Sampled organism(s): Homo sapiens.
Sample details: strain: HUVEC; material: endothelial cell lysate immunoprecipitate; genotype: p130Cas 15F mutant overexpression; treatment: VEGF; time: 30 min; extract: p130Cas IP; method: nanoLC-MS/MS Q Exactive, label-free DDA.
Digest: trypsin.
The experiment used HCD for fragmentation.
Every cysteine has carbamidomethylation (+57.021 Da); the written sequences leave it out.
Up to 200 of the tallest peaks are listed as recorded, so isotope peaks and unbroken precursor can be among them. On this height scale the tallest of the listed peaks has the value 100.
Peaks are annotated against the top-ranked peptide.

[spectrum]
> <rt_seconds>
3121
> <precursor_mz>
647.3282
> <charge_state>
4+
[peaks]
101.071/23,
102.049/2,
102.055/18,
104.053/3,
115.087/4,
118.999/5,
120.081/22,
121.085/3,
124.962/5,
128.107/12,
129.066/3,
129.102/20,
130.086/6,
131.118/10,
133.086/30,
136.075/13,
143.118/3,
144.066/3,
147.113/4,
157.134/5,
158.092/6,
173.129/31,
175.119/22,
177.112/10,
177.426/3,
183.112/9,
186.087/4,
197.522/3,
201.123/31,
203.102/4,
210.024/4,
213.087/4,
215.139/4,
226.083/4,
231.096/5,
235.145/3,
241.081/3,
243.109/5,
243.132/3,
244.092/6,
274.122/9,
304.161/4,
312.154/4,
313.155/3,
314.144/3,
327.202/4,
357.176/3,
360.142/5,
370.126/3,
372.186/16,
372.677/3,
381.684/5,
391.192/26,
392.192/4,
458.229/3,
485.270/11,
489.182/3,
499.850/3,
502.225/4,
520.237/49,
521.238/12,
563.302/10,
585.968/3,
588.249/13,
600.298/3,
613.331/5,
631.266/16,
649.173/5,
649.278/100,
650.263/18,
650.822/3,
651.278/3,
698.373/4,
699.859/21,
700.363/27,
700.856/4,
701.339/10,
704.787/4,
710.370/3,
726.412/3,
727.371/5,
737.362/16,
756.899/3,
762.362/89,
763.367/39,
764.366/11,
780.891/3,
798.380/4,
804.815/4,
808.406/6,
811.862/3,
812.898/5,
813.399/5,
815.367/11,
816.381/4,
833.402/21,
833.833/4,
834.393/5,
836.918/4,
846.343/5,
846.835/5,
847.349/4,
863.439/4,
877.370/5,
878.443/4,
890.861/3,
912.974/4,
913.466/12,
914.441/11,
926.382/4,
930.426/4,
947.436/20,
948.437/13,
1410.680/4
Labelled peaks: 175.119 (y_1 +R); 304.161 (y_2 +E); 391.192 (y_3 +S); 520.237 (y_4 +E); 649.278 (y_5 +E); 762.362 (y_6 +L); 381.684 (y_6^2); 833.402 (y_7 +A); 947.436 (y_8 +N); 836.918 (y_14^2); 201.123 (b_2 +VT); 588.249 (b_5 +EEE); 701.339 (b_6 +I); 815.367 (b_7 +N); 914.441 (b_8 +V); 699.859 (b_12^2); 912.974 (b_16^2); 158.092 (y_1-NH3); 502.225 (y_4-H2O); 631.266 (y_5-H2O); 372.677 (y_6-H2O^2); 816.381 (y_7-NH3); 930.426 (y_8-NH3); 183.112 (b_2-H2O); 312.154 (b_3-H2O); 173.129 (a_2); 186.087 (int NA); 203.102 (int TE-CO); 213.087 (int TE-H2O); 215.139 (int EI-CO); 231.096 (int TE); 243.109 (int QN); 243.132 (int EI); 244.092 (int QD); 314.144 (int QNA); 327.202 (int INV); 357.176 (int EIN); 360.142 (int TEE); 372.186 (int KQD); 485.270 (int LKQD); 489.182 (int TEEE); 101.071 (imm Q); 102.055 (imm E); 392.192 (y_3 isotope); 521.238 (y_4 isotope); 700.363 (b_12^2 isotope); 763.367 (y_6 isotope); 764.366 (y_6 2nd isotope); 948.437 (y_8 isotope)
Top candidate: VTEEEINVLKQDLQNALEESER, 99%
Formula: C108H180N30O43
Calculated monoisotopic mass: 2585.2821 Da
Error: +0.6 ppm
Backbone bonds with an ion: 14 of 21
Source protein: Ankycorbin (RAI14, Q9P0K7)
Taxon: Homo sapiens
Order taken from the database: V1-T2, L9-D12, L13-Q14